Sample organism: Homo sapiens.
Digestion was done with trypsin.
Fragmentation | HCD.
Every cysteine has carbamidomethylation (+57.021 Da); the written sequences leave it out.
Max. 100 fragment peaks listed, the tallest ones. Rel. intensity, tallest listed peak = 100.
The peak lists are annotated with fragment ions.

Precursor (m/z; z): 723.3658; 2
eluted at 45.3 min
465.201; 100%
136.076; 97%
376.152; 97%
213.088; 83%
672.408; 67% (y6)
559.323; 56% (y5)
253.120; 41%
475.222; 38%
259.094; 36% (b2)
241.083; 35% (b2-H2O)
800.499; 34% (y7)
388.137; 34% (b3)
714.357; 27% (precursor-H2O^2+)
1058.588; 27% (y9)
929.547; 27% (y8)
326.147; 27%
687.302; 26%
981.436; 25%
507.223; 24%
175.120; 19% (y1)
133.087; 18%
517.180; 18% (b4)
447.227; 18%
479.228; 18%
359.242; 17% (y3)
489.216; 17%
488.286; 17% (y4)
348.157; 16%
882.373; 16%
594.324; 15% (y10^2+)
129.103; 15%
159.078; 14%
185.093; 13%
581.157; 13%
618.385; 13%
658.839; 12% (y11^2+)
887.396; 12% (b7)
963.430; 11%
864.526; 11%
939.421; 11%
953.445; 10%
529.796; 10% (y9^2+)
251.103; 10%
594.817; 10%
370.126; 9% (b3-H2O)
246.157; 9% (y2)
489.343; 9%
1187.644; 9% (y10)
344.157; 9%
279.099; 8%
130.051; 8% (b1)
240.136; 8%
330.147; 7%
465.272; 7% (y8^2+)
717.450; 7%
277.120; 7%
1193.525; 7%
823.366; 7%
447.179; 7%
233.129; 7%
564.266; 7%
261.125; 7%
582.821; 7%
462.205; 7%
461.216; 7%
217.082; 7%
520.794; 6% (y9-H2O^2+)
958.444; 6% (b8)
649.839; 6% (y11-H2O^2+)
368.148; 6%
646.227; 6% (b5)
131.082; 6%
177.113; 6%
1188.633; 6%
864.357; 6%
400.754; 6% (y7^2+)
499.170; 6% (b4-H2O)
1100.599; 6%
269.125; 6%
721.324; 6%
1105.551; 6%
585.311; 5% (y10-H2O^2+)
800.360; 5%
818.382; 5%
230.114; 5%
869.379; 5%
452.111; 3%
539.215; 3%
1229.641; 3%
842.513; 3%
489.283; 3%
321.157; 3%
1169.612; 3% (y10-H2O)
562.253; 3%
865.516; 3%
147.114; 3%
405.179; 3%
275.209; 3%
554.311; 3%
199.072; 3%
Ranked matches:
1) (ac)-SEEEEKLAELAR 99%
Elemental formula: C60H100N16O25
Calculated monoisotopic mass: 1444.7046 Da
Precursor mass error: +8.6 ppm
Explained intensity: 35%
Protein match: HAUS augmin-like complex subunit 7 (HAUS7, Q99871)
Location: 209-220
Neutral mass: 1444.717 Da